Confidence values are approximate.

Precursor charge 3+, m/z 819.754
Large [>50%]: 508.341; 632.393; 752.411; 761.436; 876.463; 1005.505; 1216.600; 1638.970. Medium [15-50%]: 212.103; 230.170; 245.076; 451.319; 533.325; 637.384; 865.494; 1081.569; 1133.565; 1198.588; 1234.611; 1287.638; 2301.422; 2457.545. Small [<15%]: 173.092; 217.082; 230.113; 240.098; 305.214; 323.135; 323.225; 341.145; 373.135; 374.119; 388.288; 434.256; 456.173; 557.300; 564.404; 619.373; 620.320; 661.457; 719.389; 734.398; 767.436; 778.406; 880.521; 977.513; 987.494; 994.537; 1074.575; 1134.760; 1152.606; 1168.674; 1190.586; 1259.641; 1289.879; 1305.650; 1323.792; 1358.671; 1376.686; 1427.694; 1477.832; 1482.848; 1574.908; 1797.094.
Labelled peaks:
| m/z | ion |
|---|---|
| 1216.600 | b8-18 |
| 1005.505 | b6 |
| 632.393 | b3 |
| 761.436 | b4 |
| 752.411 | y4 |
| 876.463 | b5 |
| 508.341 | y2 |
| 1234.611 | b8 |
| 865.494 | y5 |
| 637.384 | y3 |
| 533.325 | b2 |
| 1287.638 | b9-18 |
| 451.319 | y1 |
| 1133.565 | b7 |
| 1081.569 | y7 |
| 212.103 | internal QT-18 |
| 245.076 | internal EN[Deamidated] |
| 1152.606 | y8 |
| 994.537 | y6 |
| 434.256 | b1 |
| 217.082 | internal SE |
| 305.214 | whole tag |
| 619.373 | y3-18 |
| 1305.650 | b9 |
| 1376.686 | b10 |
| 977.513 | y6-17 |
| 373.135 | internal N[Deamidated]EQ |
| 1358.671 | b10-18 |
| 374.119 | internal EN[Deamidated]E |
| 987.494 | b6-18 |
| 173.092 | internal TA |
| 230.113 | internal QT |
| 734.398 | y4-18 |
Interpretation: [TMTpro]-EVVEN[Deamidated]EQTAASELDEGK[TMTpro]
Assignment confidence: 99%
Elemental formula: C91[13C]14H171N21[15N]4O41 | Calculated mass: 2456.2415 Da | Intensity explained: 74% | Source protein: Erythrocyte membrane protein band 4.1-like 2 (Epb41l2, A0A0G2K162) | Precursor neutral mass: 2456.240 Da | Order not shown by the fragments: none

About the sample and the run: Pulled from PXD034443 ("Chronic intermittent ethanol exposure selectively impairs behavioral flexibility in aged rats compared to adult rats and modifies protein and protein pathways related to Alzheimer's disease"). Source organism: Rattus norvegicus. Sample conditions: material: hippocampus; time: young adult (8 weeks old at start); tmt mix: ethanol gavage and water gavage rats; fraction: 24. Enzymatic digestion was performed using trypsin. Analysis was carried out on Q Exactive HF.